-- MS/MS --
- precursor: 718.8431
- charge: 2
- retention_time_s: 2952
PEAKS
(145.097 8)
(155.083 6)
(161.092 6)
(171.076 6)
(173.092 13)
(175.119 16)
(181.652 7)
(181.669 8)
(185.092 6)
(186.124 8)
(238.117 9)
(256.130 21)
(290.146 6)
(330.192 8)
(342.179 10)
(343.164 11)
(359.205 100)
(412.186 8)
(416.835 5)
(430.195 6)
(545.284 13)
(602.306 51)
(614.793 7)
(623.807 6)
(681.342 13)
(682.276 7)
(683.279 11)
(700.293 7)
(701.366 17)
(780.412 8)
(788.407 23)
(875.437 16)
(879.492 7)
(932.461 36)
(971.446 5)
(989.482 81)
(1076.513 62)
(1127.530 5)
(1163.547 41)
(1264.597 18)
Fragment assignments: {"175.119": "y1 +R", "359.205": "y3 +PS", "545.284": "y4 +W", "602.306": "y5 +G", "788.407": "y7 +SV", "875.437": "y8 +S", "932.461": "y9 +G", "989.482": "y10 +G", "1076.513": "y11 +S", "1163.547": "y12 +S", "1264.597": "y13 +T", "173.092": "b2 +AT", "342.179": "y3-NH3", "155.083": "b2-H2O", "256.130": "b3-H2O", "343.164": "b4-H2O", "430.195": "b5-H2O", "145.097": "a2", "185.092": "internal PS"}
Assignment: ATTSSGGSSVGWPSR - high
Mods: none
Calculated monoisotopic mass: 1435.6692 Da
Precursor error: +1.7 ppm
Share of listed intensity explained: 76%
Backbone bonds with an ion: 11 of 14
Protein match: ATPase BagA (bagA, P9WKX5)
Residues: 3-17
Species: Mycobacterium tuberculosis
Peptide ends: one end was not made by the enzyme

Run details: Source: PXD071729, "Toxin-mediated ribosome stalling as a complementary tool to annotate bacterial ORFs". Species: Mycobacterium tuberculosis H37Rv. For digestion, trypsin was used. Instrument of acquisition: Orbitrap Eclipse.